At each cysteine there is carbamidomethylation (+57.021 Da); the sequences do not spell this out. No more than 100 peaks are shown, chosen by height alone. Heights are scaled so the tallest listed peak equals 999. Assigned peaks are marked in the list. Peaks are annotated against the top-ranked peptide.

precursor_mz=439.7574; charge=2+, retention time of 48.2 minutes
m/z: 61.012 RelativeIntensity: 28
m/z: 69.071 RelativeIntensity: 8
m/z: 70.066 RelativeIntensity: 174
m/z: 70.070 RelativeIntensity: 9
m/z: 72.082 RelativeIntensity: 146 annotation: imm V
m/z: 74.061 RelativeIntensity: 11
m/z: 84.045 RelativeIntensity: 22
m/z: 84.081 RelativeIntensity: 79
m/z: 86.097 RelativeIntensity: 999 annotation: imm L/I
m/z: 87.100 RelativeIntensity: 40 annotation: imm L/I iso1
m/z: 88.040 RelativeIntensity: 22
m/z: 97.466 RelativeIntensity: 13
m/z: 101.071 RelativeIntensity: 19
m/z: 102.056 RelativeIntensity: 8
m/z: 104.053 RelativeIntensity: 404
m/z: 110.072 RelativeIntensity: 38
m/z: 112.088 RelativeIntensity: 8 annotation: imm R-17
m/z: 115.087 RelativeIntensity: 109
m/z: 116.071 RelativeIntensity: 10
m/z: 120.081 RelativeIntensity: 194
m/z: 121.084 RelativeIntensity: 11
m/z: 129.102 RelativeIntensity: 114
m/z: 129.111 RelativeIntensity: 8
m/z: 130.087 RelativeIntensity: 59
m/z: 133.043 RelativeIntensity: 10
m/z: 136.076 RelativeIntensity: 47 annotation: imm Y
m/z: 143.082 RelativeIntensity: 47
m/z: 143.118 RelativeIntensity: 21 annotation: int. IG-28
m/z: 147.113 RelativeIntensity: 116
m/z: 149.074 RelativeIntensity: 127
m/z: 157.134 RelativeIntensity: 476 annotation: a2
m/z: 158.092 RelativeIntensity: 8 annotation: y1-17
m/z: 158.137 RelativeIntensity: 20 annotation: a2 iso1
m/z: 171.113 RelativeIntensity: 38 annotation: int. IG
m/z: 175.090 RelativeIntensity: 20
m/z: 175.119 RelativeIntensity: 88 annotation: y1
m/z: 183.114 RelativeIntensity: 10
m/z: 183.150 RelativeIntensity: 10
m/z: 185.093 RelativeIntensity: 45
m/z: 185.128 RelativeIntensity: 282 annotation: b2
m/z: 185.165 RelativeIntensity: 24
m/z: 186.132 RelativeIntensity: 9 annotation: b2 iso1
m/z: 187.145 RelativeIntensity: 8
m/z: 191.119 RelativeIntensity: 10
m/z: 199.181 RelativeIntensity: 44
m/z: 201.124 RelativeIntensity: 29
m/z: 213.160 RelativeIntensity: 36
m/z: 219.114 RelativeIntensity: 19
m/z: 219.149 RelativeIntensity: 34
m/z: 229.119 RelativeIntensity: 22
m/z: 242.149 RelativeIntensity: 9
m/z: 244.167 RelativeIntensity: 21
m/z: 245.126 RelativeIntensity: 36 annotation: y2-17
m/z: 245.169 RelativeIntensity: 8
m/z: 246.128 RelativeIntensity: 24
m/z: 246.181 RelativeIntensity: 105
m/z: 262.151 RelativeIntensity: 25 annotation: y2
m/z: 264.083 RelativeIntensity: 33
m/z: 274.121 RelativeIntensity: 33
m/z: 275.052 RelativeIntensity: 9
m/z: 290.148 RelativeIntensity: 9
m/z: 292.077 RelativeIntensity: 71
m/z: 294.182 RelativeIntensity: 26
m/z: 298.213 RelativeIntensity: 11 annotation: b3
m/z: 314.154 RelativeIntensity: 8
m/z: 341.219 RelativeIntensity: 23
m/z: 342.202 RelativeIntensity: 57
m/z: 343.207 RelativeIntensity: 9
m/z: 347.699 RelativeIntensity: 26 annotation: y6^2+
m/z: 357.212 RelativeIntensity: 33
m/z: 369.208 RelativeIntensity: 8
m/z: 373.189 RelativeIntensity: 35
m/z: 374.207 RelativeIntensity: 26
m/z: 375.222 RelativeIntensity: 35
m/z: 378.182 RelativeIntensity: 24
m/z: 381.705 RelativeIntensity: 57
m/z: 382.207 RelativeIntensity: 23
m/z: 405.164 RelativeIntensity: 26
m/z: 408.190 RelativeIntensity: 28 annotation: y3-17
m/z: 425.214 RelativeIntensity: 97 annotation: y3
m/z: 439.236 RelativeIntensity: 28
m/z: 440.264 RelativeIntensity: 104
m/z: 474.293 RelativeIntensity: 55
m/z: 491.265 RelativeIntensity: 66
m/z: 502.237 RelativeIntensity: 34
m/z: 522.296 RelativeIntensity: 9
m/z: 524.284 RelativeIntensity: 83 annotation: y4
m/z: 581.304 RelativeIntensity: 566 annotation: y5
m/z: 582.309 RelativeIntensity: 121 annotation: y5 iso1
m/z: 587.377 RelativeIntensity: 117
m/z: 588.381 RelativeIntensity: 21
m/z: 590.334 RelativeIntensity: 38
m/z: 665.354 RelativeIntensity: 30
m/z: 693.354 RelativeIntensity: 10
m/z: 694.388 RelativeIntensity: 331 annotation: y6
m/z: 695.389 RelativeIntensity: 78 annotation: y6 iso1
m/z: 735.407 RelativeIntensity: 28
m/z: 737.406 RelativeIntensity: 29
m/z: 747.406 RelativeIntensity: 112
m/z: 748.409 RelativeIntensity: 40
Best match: ALIGVYSR
Reliability: 99%
Mods: none; Theoretical neutral mass: 877.5022 Da; Share of listed intensity explained: 51%; Bonds covered: 6 of 7; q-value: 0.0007
Probable second peptide in the scan: MCLVEVK/2 at m/z 439.73, with 147.11 is y1, 246.18 is y2, 292.08 is b2, 375.22 is y3, 405.16 is b3, 474.29 is y4, 587.38 is y5, 747.41 is y6

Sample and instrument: Species of origin: Methylocystis hydrogenophila. The sample: strain: SC2; material: cells. The protease here was trypsin. The measurements were made on Q Exactive.